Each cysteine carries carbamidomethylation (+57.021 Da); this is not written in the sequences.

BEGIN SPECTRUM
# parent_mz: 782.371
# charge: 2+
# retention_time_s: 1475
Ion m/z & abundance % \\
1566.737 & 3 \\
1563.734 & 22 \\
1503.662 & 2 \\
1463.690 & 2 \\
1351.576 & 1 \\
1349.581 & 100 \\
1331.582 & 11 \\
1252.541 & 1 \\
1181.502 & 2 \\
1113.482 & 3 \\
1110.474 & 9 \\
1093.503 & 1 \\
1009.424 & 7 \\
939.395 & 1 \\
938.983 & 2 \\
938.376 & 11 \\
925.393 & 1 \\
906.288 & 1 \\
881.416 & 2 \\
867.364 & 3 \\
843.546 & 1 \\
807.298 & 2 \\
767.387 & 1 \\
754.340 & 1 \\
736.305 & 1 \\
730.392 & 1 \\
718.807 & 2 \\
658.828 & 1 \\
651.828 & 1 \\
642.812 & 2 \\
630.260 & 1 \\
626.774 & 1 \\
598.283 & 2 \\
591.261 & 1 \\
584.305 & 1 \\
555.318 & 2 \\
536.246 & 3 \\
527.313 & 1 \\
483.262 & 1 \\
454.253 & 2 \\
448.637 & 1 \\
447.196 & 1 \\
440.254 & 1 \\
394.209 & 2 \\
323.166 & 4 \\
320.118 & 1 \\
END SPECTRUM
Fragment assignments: 536.246 is y4, 867.364 is y7, 938.376 is y8, 1009.424 is y9, 1110.474 is y10, 1181.502 is y11, 591.261 is y11^2, 1252.541 is y12, 626.774 is y12^2, 1349.581 is y13, 555.318 is b6, 1331.582 is y13-H2O, 527.313 is a6, 1563.734 is p
Suggested sequence: TLPAATAADTDETMR (prob. 99%)
Formula: C63H106N18O26S
Calculated mass: 1562.7246 Da
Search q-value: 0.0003
Protein match: Type IV secretion system putative lipoprotein virB7 (SAMN05444388_10113, A0A1M5FMN5)
Location: 274-288
Protein's organism: Flavobacterium johnsoniae
Specificity: one end was not made by the enzyme

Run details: Organism of origin: Flavobacterium johnsoniae. The sample was digested using trypsin. Instrument = timsTOF Pro.